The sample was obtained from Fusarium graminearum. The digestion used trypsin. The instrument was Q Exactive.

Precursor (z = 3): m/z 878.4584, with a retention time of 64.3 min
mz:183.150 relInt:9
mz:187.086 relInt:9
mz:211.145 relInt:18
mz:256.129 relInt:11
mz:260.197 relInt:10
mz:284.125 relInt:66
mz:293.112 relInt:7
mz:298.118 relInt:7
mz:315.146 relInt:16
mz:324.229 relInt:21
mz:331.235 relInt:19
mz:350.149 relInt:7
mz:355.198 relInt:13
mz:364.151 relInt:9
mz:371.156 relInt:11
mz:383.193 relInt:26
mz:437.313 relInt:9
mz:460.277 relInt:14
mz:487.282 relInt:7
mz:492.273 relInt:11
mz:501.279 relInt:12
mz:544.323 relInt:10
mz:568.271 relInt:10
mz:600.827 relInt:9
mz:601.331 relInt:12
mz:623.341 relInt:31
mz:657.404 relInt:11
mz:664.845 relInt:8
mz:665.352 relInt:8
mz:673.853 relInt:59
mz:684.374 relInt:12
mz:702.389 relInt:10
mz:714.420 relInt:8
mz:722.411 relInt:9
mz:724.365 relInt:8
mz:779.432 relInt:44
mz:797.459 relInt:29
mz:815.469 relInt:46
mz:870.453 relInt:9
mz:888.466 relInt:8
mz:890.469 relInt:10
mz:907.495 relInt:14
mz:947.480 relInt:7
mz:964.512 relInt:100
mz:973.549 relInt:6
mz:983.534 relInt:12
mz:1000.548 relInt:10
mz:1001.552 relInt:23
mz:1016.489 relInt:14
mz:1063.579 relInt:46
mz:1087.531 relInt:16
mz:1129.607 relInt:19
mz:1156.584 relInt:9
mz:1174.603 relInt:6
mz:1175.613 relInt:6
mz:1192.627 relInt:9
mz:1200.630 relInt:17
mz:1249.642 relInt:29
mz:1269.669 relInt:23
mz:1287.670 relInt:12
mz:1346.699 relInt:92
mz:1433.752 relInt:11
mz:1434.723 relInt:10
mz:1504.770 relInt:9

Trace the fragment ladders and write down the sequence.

Charge 3+ and m/z 878.4584 put the neutral mass of the precursor at 2632.353 Da.

From the C-terminus, the y series, with water plus one proton (19.018) as its origin:
y2 260.197: +241.179 = possibly K + L/I (order not shown)
y3 331.235: +71.038 = A
y4 460.277: +129.042 = E
y5 623.341: +163.064 = Y
y6 722.411: +99.070 = V
y7 779.432: +57.021 = G
y8 907.495: +128.063 = Q
y9 964.512: +57.017 = G
y10 1063.579: +99.067 = V
y11 1192.627: +129.048 = E
y12 1249.642: +57.015 = G
y13 1346.699: +97.057 = P
y15 1504.770: +158.071 = possibly A + S, or G + T (order not shown)
Delta mass, final y ion to intact peptide (MH+): 1128.59 = an unresolved gap

From the N-terminus, the b series, with one proton (1.007) as its origin:
b2 211.145: +210.138 = possibly L/I + P (order not shown)
b3 324.229: +113.084 = L/I
b4 437.313: +113.084 = L/I
b6 657.404: +220.091 = possibly G + Y (order not shown)
b7 714.420: +57.016 = G
b8 815.469: +101.049 = T
b9 1001.552: +186.083 = W
b10 1129.607: +128.055 = Q
b12 1287.670: +158.063 = possibly A + S, or G + T (order not shown)

Sequence with mass gaps: (210.138 Da)LL(220.091 Da)GTWQ(158.063 Da)PGEVGQGVYEA(241.179 Da). L stands for leucine or isoleucine, which have the same mass.

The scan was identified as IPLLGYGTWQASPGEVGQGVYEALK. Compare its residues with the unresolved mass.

210.138 = IP (calculated 210.137)
220.091 = GY (calculated 220.085)
158.063 = AS (calculated 158.069)
241.179 = LK (calculated 241.179)
Peptide mass: 2632.354 Da (calculated).

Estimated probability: 0.98
What each peak is:
m/z 260.20: y2 +LK
m/z 331.24: y3 +A
m/z 460.28: y4 +E
m/z 623.34: y5 +Y
m/z 722.41: y6 +V
m/z 779.43: y7 +G
m/z 907.50: y8 +Q
m/z 964.51: y9 +G
m/z 1063.58: y10 +V
m/z 1192.63: y11 +E
m/z 1249.64: y12 +G
m/z 1346.70: y13 +P
m/z 673.85: y13 2+
m/z 1504.77: y15 +AS
m/z 211.15: b2 +IP
m/z 324.23: b3 +L
m/z 437.31: b4 +L
m/z 657.40: b6 +GY
m/z 714.42: b7 +G
m/z 815.47: b8 +T
m/z 1001.55: b9 +W
m/z 1129.61: b10 +Q
m/z 1287.67: b12 +AS
m/z 890.47: y8-NH3
m/z 947.48: y9-NH3
m/z 1174.60: y11-H2O
m/z 664.85: y13-H2O 2+
m/z 797.46: b8-H2O
m/z 983.53: b9-H2O
m/z 1269.67: b12-H2O
m/z 183.15: a2
m/z 973.55: a9
m/z 256.13: ASP internal
m/z 284.13: PGE internal
m/z 293.11: YE internal
m/z 315.15: WQ internal
m/z 364.15: YEA internal
m/z 371.16: SPGE internal
m/z 383.19: PGEV internal
m/z 568.27: PGEVGQ internal
m/z 665.35: y13-H2O 2+ 13C
m/z 1175.61: y11-H2O 13C